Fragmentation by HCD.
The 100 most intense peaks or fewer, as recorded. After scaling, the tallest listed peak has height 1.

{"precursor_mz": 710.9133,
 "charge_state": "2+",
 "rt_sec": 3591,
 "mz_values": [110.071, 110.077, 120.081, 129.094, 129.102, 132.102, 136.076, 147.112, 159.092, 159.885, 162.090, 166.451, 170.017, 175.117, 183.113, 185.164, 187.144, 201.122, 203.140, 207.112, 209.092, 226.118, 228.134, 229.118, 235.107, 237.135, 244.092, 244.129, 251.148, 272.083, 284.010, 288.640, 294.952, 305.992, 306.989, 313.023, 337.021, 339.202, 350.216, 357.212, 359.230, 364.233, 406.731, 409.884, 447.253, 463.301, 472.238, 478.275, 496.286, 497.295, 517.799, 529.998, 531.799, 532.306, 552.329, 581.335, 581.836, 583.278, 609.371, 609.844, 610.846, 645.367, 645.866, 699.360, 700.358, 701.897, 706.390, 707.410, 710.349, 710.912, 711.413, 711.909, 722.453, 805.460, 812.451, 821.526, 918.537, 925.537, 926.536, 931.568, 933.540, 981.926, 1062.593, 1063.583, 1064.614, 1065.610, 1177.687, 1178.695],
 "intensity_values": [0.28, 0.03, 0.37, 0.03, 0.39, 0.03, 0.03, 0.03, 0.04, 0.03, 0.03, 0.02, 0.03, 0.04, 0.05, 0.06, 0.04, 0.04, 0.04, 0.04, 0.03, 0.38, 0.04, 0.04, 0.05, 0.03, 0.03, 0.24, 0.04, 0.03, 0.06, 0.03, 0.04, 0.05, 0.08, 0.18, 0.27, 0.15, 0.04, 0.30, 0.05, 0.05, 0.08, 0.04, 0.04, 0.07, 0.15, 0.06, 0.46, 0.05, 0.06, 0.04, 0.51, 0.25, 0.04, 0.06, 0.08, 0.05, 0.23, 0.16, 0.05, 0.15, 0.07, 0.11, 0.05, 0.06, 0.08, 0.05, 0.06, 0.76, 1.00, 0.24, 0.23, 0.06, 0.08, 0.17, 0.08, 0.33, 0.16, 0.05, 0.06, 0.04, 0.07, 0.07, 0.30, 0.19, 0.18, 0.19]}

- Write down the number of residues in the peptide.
  Length: 13 residues.

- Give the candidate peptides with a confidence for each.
  * DKLDQVIIHVGAL, probability 0.99

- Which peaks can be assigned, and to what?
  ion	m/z
parent^2+ isotope	711.413
parent^2+	710.912
b9^2+	531.799
y5	496.286
b2-18	226.118
b8	925.537
y10	1064.614
b3	357.212
H immonium	110.071
b2	244.129
parent^2+ 2nd isotope	711.909
y6	609.371
y7	722.453
y10 isotope	1065.610
y11 isotope	1178.695
y11	1177.687
y8	821.526
b11^2+	609.844
b8 isotope	926.536
b3-18	339.202
b4	472.238
b12^2+	645.367
b6	699.360
b7	812.451
b7^2+	406.731
b10^2+ isotope	581.836
b9	1062.593
internal-VIIH	463.301
b12^2+ isotope	645.866
b10^2+	581.335
parent-18^2+	701.897
b5-17	583.278
y4	359.230
internal-IIH	364.233
b6 isotope	700.358
internal-IHV	350.216
internal-QV	228.134
internal-LD-28	201.122
internal-LD	229.118
internal-IH	251.148
y2	203.140
internal-DQ	244.092
y1	132.102
internal-HV	237.135

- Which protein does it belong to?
  N-acetylneuraminate lyase (NPL, Q9BXD5), residues 76 to 88.

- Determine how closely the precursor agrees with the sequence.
  m/z (calc) = 710.9116; error = +2.4 ppm.